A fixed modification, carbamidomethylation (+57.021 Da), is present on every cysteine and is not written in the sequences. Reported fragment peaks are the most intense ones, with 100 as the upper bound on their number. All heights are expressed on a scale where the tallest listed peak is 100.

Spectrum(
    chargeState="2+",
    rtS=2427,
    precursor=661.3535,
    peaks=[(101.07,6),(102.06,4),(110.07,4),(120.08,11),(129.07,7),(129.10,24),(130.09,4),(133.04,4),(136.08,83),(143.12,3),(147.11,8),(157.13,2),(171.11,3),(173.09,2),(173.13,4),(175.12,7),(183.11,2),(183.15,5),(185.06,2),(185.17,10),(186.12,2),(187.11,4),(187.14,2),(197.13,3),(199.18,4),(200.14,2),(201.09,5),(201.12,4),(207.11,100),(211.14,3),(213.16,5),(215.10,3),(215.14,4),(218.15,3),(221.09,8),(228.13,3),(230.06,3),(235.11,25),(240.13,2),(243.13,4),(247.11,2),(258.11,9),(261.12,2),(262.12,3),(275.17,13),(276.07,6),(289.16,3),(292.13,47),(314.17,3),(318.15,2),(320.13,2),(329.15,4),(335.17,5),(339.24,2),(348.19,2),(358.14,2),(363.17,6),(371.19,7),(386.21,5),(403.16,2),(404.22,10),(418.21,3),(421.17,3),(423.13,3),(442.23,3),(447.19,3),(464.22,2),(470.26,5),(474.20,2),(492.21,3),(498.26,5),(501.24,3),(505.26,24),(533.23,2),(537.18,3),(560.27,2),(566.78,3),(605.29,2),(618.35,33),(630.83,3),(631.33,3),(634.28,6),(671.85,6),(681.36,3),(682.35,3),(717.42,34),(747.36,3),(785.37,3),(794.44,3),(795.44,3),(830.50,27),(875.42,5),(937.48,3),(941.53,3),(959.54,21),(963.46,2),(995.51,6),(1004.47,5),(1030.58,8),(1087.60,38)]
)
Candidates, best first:
1. AYGAELVLTEGAK 50%
2. AYGAEIVLTEGAK 50%
Measured neutral mass: 1320.692 Da
Matched peaks for the leading candidate:
GA-CO internal: 101.07
immonium E: 102.06
GA internal: 129.07
y1-H2O: 129.10
y1-NH3: 130.09
immonium Y: 136.08
y1: 147.11
AE-CO internal: 173.09
LV-CO internal: 185.17
LT-CO internal: 187.14
LT-H2O internal: 197.13
y2-H2O: 200.14
AE internal: 201.09
y2-NH3: 201.12
a2: 207.11
LV internal: 213.16
LT internal: 215.14
y2: 218.15
YG internal: 221.09
b2: 235.11
EL internal: 243.13
GAE internal: 258.11
y3: 275.17
b3: 292.13
AEL internal: 314.17
a4: 335.17
b4: 363.17
GAEL internal: 371.19
y4: 404.22
YGAE internal: 421.17
a5: 464.22
b5-H2O: 474.20
b5: 492.21
y5: 505.26
b6: 605.29
y6: 618.35
y7: 717.42
y8: 830.50
y9-H2O: 941.53
y9: 959.54
y10: 1030.58
y11: 1087.60

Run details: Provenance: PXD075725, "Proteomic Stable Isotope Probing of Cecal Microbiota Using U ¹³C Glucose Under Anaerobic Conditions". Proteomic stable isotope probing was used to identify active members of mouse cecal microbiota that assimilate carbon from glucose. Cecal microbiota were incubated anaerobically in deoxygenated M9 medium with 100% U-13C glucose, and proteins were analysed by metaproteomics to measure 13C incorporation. Conditions of this sample: organism: mouse cecal microbiota; treatment: 100% U-13C glucose labelling; medium: deoxygenated M9 medium with 0.3 g/L sodium thioglycolate; setting: anaerobic incubation. Digest: trypsin. Mass spectrometer Orbitrap Fusion Lumos, fragmentation HCD.